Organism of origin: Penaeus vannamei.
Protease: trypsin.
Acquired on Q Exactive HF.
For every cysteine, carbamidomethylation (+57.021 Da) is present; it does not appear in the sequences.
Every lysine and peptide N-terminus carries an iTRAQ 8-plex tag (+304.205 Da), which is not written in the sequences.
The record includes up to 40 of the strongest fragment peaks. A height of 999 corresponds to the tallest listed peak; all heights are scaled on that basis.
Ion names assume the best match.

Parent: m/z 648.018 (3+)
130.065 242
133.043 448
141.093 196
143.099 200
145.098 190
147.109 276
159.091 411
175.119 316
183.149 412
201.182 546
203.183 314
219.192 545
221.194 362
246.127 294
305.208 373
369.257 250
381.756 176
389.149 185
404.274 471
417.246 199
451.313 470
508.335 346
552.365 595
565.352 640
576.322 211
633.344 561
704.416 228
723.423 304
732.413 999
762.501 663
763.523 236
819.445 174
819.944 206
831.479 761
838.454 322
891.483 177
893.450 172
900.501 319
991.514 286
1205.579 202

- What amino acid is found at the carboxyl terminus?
  K (lysine).

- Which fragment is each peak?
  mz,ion
451.313,y1
508.335,y2
565.352,y3
723.423,y5
838.454,y6
404.274,b1
576.322,b3
633.344,b4
732.413,b5
831.479,b6
991.514,b7
704.416,a5
133.043,imm C(cam)
305.208,cleaved tag

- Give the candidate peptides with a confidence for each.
  VGDGVVCIDGTGGK
Assignment confidence: near certain, 99%

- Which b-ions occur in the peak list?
  b1, b3, b4, b5, b6 and b7.

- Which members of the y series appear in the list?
  y1, y2, y3, y5 and y6.

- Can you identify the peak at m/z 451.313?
  It is y1 at m/z 451.313: the last residue (K), charge 1+.

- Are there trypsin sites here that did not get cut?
  Count: 0.